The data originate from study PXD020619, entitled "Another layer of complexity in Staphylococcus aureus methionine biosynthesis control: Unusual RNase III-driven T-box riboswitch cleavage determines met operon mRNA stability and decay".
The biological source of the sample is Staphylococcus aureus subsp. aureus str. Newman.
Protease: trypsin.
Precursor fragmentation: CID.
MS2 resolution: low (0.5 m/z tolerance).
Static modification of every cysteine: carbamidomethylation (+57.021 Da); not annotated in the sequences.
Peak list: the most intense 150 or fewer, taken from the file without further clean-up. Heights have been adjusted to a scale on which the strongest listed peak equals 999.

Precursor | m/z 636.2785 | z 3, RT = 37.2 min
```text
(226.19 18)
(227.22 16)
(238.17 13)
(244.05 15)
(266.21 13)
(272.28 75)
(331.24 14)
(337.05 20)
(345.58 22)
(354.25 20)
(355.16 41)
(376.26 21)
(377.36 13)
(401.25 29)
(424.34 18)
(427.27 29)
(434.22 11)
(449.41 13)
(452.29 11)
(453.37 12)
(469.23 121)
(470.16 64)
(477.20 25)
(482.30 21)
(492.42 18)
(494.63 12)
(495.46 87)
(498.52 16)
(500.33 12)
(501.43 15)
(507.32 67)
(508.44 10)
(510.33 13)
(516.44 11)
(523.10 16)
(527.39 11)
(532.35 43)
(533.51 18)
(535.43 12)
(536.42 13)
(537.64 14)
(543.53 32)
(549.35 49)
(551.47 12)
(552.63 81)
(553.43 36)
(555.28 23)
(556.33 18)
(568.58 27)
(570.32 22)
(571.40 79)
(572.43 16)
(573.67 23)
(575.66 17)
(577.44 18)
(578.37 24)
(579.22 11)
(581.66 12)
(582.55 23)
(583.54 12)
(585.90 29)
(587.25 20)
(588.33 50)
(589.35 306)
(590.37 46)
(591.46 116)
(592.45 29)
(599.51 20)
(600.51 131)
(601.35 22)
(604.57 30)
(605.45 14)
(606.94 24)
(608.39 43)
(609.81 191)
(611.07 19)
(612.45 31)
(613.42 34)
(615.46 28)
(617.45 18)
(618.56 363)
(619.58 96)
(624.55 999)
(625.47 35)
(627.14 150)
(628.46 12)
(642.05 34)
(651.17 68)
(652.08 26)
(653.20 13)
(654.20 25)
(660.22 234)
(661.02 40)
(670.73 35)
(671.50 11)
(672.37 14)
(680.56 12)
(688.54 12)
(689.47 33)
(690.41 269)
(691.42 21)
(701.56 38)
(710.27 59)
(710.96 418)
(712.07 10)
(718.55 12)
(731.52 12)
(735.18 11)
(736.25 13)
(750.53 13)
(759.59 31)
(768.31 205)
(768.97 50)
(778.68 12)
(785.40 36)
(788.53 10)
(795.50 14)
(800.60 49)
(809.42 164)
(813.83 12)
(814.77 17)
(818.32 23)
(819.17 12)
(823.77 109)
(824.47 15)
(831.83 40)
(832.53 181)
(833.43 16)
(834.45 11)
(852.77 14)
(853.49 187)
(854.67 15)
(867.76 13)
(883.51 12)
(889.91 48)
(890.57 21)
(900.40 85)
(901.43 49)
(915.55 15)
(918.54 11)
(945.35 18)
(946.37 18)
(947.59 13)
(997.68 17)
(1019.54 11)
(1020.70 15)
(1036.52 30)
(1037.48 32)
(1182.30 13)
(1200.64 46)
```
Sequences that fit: {"QDQDTTNDK(+8)YTGMESR(+10)": "confident"}
From protein: Oligopeptidase F (NWMN_0870, A0A0H3KBV6); Position in protein: 84-99; Organism: Staphylococcus aureus
Peak labels:
272.28  y2
401.25  y3
532.35  y4
589.35  y5
690.41  y6
853.49  y7
495.46  y8²⁺
552.63  y9²⁺
710.96  y12²⁺
768.31  y13²⁺
832.53  y14²⁺
588.33  b5
689.47  b6
469.23  b4-H2O
570.32  b5-H2O
785.40  b7-H2O
900.40  b8-H2O
600.51  b10-H2O²⁺
809.42  b14-H2O²⁺
660.22  b11²⁺ or y11²⁺
823.77  y14-H2O²⁺ or y14-NH3²⁺
533.51  y4 isotope
590.37  y5 isotope
691.42  y6 isotope
854.67  y7 isotope